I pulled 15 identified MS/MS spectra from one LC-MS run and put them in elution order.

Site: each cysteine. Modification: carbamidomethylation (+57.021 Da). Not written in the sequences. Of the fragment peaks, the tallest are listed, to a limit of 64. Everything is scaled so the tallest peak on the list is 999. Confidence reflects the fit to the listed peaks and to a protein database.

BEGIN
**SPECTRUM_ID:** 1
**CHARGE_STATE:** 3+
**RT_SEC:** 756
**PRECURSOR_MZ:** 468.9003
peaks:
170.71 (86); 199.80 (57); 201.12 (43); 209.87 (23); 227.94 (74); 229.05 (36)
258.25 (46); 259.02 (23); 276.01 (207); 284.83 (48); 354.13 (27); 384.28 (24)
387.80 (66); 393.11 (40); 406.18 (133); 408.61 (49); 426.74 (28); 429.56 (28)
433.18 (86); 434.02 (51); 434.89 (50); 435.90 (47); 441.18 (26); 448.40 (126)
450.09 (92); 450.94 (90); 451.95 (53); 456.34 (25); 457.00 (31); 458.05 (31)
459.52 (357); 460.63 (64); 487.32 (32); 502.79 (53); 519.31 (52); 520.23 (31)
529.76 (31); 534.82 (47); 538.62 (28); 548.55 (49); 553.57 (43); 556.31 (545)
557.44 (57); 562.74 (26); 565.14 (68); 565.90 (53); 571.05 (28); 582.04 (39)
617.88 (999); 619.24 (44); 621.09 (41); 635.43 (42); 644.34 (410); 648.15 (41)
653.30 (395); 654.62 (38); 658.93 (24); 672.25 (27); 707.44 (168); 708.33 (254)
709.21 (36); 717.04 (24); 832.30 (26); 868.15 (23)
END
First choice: VATEKDLEQDEK (0.99)
Modifications: none; Chemical formula: C58H97N15O25; Theoretical neutral mass: 1403.6780 Da; Intensity explained: 45%; From protein: Cell fate regulator YaaT (PSP1 superfamily) (C8U37_11617, A0A2T5IFQ9)
Annotation: [(617.88, "y10²⁺"), (556.31, "b10-H2O²⁺"), (644.34, "b6"), (653.30, "y11²⁺"), (276.01, "y2"), (502.79, "y8²⁺"), (519.31, "y4"), (648.15, "y5")]

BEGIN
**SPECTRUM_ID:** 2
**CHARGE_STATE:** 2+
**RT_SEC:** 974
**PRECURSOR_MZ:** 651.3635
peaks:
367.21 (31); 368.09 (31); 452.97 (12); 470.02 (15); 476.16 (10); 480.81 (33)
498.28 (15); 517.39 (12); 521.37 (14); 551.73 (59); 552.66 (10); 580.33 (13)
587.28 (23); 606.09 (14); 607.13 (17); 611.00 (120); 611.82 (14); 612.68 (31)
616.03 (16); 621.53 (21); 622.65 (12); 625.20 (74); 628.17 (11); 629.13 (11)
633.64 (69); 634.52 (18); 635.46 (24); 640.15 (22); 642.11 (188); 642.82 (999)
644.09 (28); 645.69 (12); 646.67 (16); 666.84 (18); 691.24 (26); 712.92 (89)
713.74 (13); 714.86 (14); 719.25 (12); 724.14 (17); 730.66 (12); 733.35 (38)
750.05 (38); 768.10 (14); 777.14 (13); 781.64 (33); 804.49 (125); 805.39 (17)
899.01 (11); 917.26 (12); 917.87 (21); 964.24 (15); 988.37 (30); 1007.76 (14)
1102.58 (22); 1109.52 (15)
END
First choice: QANAIASETLKR (0.99)
Modifications: none; Chemical formula: C54H96N18O19; Theoretical neutral mass: 1300.7099 Da; Intensity explained: 19%; From protein: Tryptophan--tRNA ligase (trpS, A0A2T5IQZ5)
Annotation: [(642.11, "precursor-H2O²⁺"), (804.49, "y7"), (551.73, "y10²⁺"), (733.35, "y6"), (988.37, "y9"), (587.28, "y11²⁺"), (1102.58, "y10"), (805.39, "y7+i")]

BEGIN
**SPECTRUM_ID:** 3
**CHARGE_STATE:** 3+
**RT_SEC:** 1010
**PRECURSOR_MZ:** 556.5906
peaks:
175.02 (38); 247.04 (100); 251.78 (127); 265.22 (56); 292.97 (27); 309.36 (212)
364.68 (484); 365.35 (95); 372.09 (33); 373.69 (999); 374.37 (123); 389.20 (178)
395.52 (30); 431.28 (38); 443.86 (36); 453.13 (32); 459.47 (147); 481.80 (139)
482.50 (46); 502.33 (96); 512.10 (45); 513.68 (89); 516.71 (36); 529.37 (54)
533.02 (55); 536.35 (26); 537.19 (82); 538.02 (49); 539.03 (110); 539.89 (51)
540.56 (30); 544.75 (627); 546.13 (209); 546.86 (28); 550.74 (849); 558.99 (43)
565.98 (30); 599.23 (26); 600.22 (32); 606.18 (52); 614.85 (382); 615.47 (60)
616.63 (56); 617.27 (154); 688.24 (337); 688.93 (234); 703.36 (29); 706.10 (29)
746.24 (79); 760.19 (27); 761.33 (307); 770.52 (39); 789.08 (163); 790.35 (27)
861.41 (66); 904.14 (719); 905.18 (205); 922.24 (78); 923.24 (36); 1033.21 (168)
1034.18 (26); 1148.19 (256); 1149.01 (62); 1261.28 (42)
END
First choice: EYFHETDEDINKK (0.99)
Modifications: none; Chemical formula: C73H106N18O27; Theoretical neutral mass: 1666.7475 Da; Intensity explained: 60%; From protein: Triosephosphate isomerase (tpiA, A0A2T5IN60)
Annotation: [(373.69, "y6²⁺"), (550.74, "precursor-H2O³⁺"), (364.68, "y9³⁺"), (614.85, "y10²⁺"), (688.24, "y11²⁺ or b5-H2O"), (761.33, "b12²⁺"), (309.36, "y5²⁺"), (546.13, "y9²⁺"), (389.20, "y3"), (1033.21, "b8-H2O"), (617.27, "y5"), (459.47, "y11³⁺"), (481.80, "y8²⁺"), (251.78, "y4²⁺"), (502.33, "y4"), (513.68, "y12³⁺"), (537.19, "y9-H2O²⁺"), (746.24, "y6"), (922.24, "b7"), (861.41, "y7"), (265.22, "a2"), (431.28, "y7²⁺"), (923.24, "b7+i"), (372.09, "y3-NH3"), (600.22, "y5-NH3"), (706.10, "b5"), (292.97, "b2"), (599.23, "y5-H2O"), (1034.18, "b8-H2O+i")]

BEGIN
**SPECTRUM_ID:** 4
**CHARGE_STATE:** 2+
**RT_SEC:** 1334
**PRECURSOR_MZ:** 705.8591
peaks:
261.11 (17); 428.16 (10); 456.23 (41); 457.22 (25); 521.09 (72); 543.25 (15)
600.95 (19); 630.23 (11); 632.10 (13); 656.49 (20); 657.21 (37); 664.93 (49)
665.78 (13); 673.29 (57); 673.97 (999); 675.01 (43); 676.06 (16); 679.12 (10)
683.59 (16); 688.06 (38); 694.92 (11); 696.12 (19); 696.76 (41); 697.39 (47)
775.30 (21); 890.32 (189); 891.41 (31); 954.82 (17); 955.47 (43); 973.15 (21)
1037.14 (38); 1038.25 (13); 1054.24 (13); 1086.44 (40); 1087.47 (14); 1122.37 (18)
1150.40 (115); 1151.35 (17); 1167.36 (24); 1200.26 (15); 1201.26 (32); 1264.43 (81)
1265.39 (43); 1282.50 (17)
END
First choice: SRLVSMTDM(ox)LNK (0.99)
Modifications: oxidation on M9; Chemical formula: C57H103N17O20S2; Theoretical neutral mass: 1409.7007 Da; Intensity explained: 72%; From protein: Fructose-bisphosphate aldolase (C8U37_11733, A0A2T5IF45)
Annotation: [(673.97, "b6"), (890.32, "b8"), (1150.40, "b10"), (1264.43, "b11"), (521.09, "y4"), (1265.39, "b11+i"), (675.01, "b6+i"), (456.23, "b4"), (696.76, "precursor-H2O²⁺"), (657.21, "b6-NH3"), (891.41, "b8+i"), (1167.36, "y10"), (775.30, "b7"), (1151.35, "b10+i")]

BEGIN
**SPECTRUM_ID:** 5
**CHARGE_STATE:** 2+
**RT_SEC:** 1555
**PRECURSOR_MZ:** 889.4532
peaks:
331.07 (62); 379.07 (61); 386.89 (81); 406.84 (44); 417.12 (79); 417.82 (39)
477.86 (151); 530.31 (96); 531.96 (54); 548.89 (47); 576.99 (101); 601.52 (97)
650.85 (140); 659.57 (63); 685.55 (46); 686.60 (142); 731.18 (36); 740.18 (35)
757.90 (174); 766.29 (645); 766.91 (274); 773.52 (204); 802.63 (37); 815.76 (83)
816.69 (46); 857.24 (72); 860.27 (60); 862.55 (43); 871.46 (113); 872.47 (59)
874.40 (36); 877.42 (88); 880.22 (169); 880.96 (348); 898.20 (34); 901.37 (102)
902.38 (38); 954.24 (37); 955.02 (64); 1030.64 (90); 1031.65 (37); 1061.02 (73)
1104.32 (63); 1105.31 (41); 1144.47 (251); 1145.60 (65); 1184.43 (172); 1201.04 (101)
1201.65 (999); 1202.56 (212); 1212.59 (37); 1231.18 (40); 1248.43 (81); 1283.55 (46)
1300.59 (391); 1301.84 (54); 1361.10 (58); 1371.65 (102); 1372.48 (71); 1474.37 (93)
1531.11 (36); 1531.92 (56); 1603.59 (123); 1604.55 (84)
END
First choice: FVCAVGNEKNELLER (0.99)
Modifications: only the fixed ones; Chemical formula: C76H124N22O25S; Theoretical neutral mass: 1776.8829 Da; Intensity explained: 67%; From protein: Fructokinase (C8U37_1209, A0A2T5ID84)
Annotation: [(1201.65, "y10"), (766.29, "y13²⁺"), (1300.59, "y11"), (1144.47, "y9"), (1202.56, "y10+i"), (773.52, "y6"), (1184.43, "y10-NH3"), (880.22, "precursor-H2O²⁺"), (477.86, "b4"), (686.60, "y12²⁺"), (650.85, "y11²⁺"), (1603.59, "b14"), (901.37, "y7"), (1371.65, "y12"), (576.99, "b5"), (601.52, "y10²⁺"), (530.31, "y4"), (1030.64, "y8"), (877.42, "b8"), (1604.55, "b14+i"), (815.76, "y14²⁺"), (1248.43, "b11"), (417.12, "y3"), (1372.48, "y12+i"), (1145.60, "y9+i"), (379.07, "a3"), (860.27, "b8-NH3"), (1283.55, "y11-NH3"), (902.38, "y7+i"), (1031.65, "y8+i"), (731.18, "b7-NH3")]

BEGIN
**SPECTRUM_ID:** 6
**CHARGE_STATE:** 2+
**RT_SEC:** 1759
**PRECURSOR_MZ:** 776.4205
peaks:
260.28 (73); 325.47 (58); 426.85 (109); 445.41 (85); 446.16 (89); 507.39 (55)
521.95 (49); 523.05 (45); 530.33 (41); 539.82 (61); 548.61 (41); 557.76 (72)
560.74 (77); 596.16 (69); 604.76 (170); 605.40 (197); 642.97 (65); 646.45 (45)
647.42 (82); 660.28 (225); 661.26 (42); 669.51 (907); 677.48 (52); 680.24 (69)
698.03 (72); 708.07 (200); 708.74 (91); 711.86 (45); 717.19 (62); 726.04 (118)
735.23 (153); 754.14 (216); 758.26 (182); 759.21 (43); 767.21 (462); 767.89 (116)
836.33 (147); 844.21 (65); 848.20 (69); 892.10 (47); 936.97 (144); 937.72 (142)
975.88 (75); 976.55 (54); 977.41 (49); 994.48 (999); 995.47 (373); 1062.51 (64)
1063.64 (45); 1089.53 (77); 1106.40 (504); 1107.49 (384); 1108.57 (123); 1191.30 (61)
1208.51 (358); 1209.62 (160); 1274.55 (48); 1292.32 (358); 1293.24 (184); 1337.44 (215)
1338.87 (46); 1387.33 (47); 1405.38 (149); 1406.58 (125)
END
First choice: TLETIGTKFDGEIK (0.99)
Modifications: none; Chemical formula: C69H114N16O24; Theoretical neutral mass: 1550.8192 Da; Intensity explained: 66%; From protein: S-adenosylmethionine:tRNA ribosyltransferase-isomerase (queA, A0A2T5ILH0)
Annotation: [(994.48, "y9"), (669.51, "y12²⁺"), (1106.40, "b10"), (767.21, "precursor-H2O²⁺"), (1107.49, "y10"), (995.47, "y9+i"), (1292.32, "b12"), (1208.51, "y11"), (660.28, "y12-H2O²⁺"), (1337.44, "y12"), (708.07, "y6"), (1293.24, "b12+i"), (604.76, "y11²⁺"), (1209.62, "y11+i"), (1405.38, "b13"), (836.33, "y7"), (1108.57, "y10+i"), (726.04, "y13²⁺"), (446.16, "y4"), (260.28, "y2"), (844.21, "b8"), (976.55, "y9-H2O"), (1274.55, "b12-H2O"), (530.33, "a5")]

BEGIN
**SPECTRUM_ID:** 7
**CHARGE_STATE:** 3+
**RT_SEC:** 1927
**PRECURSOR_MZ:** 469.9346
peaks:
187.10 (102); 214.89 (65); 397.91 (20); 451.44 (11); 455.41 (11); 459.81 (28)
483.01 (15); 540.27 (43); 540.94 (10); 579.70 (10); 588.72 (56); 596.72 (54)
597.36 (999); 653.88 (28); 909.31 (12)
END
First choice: TINGLDFIGKTTK (0.90)
Modifications: none; Chemical formula: C63H106N16O20; Theoretical neutral mass: 1406.7769 Da; Intensity explained: 80%; From protein: Ribonuclease Z (rnz, A0A2T5IKC1)
Annotation: [(597.36, "y11²⁺"), (187.10, "a2"), (540.27, "y10²⁺"), (653.88, "y12²⁺")]

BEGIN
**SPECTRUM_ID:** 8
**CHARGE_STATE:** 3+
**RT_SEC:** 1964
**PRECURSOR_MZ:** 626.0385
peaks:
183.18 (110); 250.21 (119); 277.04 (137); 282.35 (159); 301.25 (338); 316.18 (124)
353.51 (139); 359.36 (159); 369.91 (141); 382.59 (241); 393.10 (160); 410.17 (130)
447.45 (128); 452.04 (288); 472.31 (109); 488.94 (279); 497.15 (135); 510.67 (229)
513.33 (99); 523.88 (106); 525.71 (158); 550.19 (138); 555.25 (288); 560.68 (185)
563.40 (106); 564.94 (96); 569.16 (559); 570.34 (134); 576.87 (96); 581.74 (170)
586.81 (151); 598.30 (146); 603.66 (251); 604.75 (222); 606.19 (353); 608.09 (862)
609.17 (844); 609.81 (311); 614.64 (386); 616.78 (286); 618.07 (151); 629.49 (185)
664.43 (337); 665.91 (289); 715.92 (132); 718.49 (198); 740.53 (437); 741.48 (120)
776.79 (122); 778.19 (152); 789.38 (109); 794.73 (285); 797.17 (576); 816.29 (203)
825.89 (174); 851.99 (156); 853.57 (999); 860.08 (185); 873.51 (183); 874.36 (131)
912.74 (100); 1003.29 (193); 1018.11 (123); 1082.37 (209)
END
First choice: AVLITDKDLIKYGVATR (0.98)
Modifications: none; Chemical formula: C85H146N22O25; Theoretical neutral mass: 1875.0829 Da; Intensity explained: 24%; From protein: Lactaldehyde reductase (C8U37_110110, A0A2T5IK45)
Annotation: [(853.57, "y15²⁺"), (797.17, "y14²⁺"), (569.16, "y15³⁺"), (740.53, "y13²⁺"), (606.19, "b11²⁺"), (510.67, "y9²⁺ or b14³⁺"), (1082.37, "b10"), (715.92, "b13²⁺")]

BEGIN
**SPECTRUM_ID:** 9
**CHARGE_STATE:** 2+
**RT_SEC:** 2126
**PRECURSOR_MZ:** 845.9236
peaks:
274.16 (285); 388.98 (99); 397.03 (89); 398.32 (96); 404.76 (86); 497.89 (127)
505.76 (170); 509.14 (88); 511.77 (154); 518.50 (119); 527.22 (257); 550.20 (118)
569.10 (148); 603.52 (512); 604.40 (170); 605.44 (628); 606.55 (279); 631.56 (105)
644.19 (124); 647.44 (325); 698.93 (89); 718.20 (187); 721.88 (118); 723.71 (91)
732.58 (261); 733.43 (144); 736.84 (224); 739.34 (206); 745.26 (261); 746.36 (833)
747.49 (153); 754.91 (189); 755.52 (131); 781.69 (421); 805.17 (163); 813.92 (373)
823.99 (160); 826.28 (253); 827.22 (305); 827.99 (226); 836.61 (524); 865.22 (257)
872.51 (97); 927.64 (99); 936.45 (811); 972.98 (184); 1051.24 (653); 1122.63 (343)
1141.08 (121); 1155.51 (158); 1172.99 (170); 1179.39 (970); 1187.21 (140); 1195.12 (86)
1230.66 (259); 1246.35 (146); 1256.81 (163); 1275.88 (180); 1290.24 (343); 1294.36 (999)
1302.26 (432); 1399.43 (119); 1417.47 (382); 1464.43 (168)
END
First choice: ILGIDGADAM(ox)SIEDVR (0.99)
Modifications: oxidation on M10; Chemical formula: C70H119N19O27S; Theoretical neutral mass: 1689.8244 Da; Intensity explained: 43%; From protein: Lactaldehyde reductase (C8U37_110110, A0A2T5IK45)
Annotation: [(1294.36, "y12"), (1179.39, "y11"), (936.45, "y8"), (1051.24, "y9"), (836.61, "precursor-H2O²⁺"), (1302.26, "b13"), (1417.47, "b14"), (1122.63, "y10"), (647.44, "y12²⁺"), (274.16, "y2"), (865.22, "y7"), (826.28, "b9"), (718.20, "y6"), (1464.43, "y14"), (1155.51, "b12-H2O"), (569.10, "b6"), (1399.43, "b14-H2O"), (388.98, "y3"), (397.03, "b4")]

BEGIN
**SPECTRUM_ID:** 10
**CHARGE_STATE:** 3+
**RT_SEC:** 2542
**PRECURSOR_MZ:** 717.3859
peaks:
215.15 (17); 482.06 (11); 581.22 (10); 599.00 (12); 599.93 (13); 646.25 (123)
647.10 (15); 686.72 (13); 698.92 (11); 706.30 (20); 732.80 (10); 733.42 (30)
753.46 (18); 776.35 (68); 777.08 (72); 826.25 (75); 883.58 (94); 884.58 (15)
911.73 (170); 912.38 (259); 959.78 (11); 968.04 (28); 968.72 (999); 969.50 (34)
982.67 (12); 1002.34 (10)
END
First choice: TLLGDVSDFQTAKEIVSQAK (0.90)
Modifications: none; Chemical formula: C94H156N24O33; Theoretical neutral mass: 2149.1267 Da; Intensity explained: 75%; From protein: 3-oxoacyl-[acyl-carrier-protein] reductase (C8U37_10975, A0A2T5IKF3)
Annotation: [(968.72, "y18²⁺"), (912.38, "y17²⁺"), (646.25, "y18³⁺"), (883.58, "y16²⁺"), (826.25, "y15²⁺"), (776.35, "y14²⁺")]

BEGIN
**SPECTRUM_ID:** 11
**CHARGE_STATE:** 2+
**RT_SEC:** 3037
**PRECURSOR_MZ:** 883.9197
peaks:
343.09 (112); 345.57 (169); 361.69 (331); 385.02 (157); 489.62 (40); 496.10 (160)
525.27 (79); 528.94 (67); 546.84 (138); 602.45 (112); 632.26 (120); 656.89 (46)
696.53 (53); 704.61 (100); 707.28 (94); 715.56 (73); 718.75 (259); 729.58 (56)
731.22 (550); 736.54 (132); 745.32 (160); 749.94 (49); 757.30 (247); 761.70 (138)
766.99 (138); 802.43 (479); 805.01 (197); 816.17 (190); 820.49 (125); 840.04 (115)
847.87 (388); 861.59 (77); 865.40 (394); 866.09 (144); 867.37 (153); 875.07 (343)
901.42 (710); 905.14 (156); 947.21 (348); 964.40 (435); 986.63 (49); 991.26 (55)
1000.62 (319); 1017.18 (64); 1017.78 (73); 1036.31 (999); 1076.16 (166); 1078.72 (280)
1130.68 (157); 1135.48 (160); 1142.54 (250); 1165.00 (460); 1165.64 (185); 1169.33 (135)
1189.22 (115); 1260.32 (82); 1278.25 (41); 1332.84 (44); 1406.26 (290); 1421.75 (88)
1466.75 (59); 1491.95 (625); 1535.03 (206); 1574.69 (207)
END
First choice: EFTMEEVVAEIQEGR (0.99)
Modifications: none; Chemical formula: C75H119N19O28S; Theoretical neutral mass: 1765.8193 Da; Intensity explained: 32%; From protein: ATP-dependent 6-phosphofructokinase (pfkA, A0A2T5ILH8)
Annotation: [(1036.31, "b9"), (901.42, "y8"), (731.22, "y6"), (802.43, "y7"), (875.07, "precursor-H2O²⁺"), (1000.62, "y9"), (1574.69, "b14-H2O"), (1165.64, "b10"), (866.09, "b7"), (343.09, "y3-H2O"), (602.45, "y5")]

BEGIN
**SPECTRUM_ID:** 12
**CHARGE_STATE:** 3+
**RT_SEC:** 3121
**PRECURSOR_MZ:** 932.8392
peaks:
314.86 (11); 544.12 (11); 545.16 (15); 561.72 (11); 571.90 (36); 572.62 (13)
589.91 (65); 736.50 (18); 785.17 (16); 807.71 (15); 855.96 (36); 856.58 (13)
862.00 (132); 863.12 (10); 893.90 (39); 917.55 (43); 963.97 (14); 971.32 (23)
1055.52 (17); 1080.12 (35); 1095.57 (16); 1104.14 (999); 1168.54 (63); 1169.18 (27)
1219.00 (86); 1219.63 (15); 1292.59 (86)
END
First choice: VLFTEPYLNNSQIIVTMADSAIKTK (0.90)
Modifications: none; Chemical formula: C126H206N30O39S; Theoretical neutral mass: 2795.4779 Da; Intensity explained: 78%; From protein: Amino acid ABC transporter substrate-binding protein (PAAT family) (C8U37_101157, A0A2T5IR72)
Annotation: [(1104.14, "y20²⁺"), (862.00, "y23³⁺"), (1292.59, "y23²⁺"), (1219.00, "y22²⁺"), (1168.54, "y21²⁺"), (917.55, "y17²⁺"), (893.90, "y24-H2O³⁺")]

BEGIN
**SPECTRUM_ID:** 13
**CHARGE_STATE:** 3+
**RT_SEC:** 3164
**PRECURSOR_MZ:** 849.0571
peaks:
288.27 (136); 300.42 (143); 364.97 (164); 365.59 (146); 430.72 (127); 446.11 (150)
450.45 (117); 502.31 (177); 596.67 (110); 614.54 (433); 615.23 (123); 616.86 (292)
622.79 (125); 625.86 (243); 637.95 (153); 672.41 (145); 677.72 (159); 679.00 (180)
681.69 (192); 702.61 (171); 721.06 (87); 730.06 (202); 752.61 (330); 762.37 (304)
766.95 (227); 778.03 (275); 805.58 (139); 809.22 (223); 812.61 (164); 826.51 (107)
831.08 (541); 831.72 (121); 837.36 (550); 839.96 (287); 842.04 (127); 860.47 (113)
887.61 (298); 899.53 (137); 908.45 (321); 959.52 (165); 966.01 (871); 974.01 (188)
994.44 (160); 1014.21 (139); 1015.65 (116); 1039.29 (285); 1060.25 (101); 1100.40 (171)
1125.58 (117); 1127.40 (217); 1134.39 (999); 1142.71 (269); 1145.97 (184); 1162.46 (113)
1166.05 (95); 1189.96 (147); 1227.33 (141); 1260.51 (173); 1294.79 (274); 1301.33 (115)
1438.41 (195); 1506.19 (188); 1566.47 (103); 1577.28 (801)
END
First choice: IDSWLDPFGDSTGDAYQLAQSMK (0.90)
Modifications: none; Chemical formula: C112H165N27O39S; Theoretical neutral mass: 2544.1479 Da; Intensity explained: 30%; From protein: Rod shape determining protein RodA (C8U37_1122, A0A2T5IIR6)
Annotation: [(1134.39, "b21²⁺"), (966.01, "y18²⁺"), (1577.28, "b15"), (908.45, "y17²⁺"), (616.86, "b11²⁺"), (1039.29, "y9"), (730.06, "b6"), (974.01, "b8"), (1506.19, "b14"), (364.97, "y3")]

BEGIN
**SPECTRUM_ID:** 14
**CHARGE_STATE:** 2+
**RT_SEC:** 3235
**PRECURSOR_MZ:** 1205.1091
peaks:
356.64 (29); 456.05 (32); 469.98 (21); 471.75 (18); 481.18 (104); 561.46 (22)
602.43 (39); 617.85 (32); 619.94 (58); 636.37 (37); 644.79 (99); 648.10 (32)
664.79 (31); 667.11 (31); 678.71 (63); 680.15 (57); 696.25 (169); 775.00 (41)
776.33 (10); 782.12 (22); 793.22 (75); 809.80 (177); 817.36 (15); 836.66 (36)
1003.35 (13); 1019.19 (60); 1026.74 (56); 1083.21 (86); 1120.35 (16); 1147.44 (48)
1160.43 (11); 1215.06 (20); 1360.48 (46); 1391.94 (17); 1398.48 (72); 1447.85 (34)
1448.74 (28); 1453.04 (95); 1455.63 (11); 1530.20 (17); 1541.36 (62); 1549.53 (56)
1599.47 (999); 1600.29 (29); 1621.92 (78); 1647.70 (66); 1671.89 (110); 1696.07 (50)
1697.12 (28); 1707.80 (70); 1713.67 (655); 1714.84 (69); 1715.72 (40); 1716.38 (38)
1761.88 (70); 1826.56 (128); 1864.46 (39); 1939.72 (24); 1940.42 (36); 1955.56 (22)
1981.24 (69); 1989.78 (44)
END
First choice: DQLILLNPNVEYYWDLTGDK (0.99)
Modifications: none; Chemical formula: C111H165N25O35; Theoretical neutral mass: 2408.1900 Da; Intensity explained: 56%; From protein: Helix-turn-helix protein (C8U37_104135, A0A2T5INV2)
Annotation: [(1599.47, "y13"), (1713.67, "y14"), (696.25, "b6"), (1826.56, "y15"), (644.79, "y10²⁺"), (1083.21, "y18²⁺"), (793.22, "b7-NH3"), (1761.88, "b14"), (1714.84, "y14+i"), (1147.44, "y19²⁺"), (1989.78, "b16"), (648.10, "y6"), (1600.29, "y13+i"), (1939.72, "y16"), (469.98, "b4"), (1120.35, "b10"), (1003.35, "b9-H2O"), (1160.43, "y9")]

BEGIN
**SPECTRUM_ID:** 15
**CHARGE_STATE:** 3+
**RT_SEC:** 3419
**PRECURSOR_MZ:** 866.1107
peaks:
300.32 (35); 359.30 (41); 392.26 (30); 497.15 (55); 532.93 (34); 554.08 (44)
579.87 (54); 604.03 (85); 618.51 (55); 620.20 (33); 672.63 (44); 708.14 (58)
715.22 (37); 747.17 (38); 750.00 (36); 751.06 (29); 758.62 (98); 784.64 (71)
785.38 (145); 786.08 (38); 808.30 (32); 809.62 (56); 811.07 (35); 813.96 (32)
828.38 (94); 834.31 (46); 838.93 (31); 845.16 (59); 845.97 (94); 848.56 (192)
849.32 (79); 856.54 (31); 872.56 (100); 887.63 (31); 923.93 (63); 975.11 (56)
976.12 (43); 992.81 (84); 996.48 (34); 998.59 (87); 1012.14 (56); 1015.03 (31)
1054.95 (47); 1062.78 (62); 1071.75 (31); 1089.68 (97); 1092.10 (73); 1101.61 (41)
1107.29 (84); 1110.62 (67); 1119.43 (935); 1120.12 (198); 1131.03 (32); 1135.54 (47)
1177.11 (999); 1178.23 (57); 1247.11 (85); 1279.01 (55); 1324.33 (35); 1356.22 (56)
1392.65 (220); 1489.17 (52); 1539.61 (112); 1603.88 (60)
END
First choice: NEDPFFIILDGVEDPHNLGSVLR (0.90)
Modifications: none; Chemical formula: C117H178N30O37; Theoretical neutral mass: 2595.2969 Da; Intensity explained: 47%; From protein: 23S rRNA (Guanosine2251-2'-O)-methyltransferase (C8U37_11167, A0A2T5IJJ1)
Annotation: [(1177.11, "y21²⁺"), (1119.43, "y20²⁺"), (1392.65, "y13"), (785.38, "y21³⁺"), (758.62, "y7"), (1089.68, "b9"), (828.38, "y22³⁺"), (992.81, "y9"), (359.30, "b3"), (811.07, "y15²⁺")]

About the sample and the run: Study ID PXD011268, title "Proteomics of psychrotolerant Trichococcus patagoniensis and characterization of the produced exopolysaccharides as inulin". The sample is from Trichococcus patagoniensis. Recorded for this sample: strain: DSM 18806T; material: cells; treatment: growth at 30 °C; extract: French press lysate, in-gel tryptic digest; fraction: gel slice c. Digestion of the proteins employed trypsin. The measurements used LTQ Orbitrap as the mass spectrometer and CID for fragmentation. Low-resolution MS/MS; allow 0.5 m/z on fragment masses.